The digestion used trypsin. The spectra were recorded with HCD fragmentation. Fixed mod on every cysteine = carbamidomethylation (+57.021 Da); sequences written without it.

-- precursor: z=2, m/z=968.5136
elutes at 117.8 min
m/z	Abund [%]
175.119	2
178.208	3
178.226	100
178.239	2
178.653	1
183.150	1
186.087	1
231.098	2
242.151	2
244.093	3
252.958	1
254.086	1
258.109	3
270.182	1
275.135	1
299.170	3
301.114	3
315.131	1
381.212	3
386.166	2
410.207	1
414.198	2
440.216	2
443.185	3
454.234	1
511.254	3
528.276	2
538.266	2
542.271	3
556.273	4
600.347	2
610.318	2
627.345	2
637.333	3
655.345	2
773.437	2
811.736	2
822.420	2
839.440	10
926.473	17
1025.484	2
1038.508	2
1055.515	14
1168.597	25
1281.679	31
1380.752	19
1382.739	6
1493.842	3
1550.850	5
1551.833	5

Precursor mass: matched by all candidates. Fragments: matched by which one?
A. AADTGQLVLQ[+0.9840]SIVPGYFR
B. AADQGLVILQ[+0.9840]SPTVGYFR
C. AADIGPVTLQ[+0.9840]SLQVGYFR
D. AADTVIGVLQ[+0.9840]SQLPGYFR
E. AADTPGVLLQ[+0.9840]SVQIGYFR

(B)
b and y ions that find a matching peak: 3 for A, 15 for B, 3 for C, 3 for D and 5 for E.

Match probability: 0.99
Peak annotations:
* 175.12 = y1+
* 186.09 = int(QG)
* 244.09 = int(DQ)
* 258.11 = b3+
* 270.18 = int(GLV)
* 299.17 = int(QGL)
* 301.11 = int(DQG)
* 315.13 = int(ADQ)
* 386.17 = b4+
* 414.20 = int(DQGL)
* 443.19 = b5+
* 528.28 = a6+
* 538.27 = b6-H2O+
* 542.27 = y4+
* 556.27 = b6+
* 627.35 = a7+
* 637.33 = b7-H2O+
* 655.35 = b7+
* 822.42 = y7-NH3+
* 839.44 = y7+
* 926.47 = y8+
* 1055.52 = y9+
* 1168.60 = y10+
* 1281.68 = y11+
* 1380.75 = y12+
* 1493.84 = y13+
* 1550.85 = y14+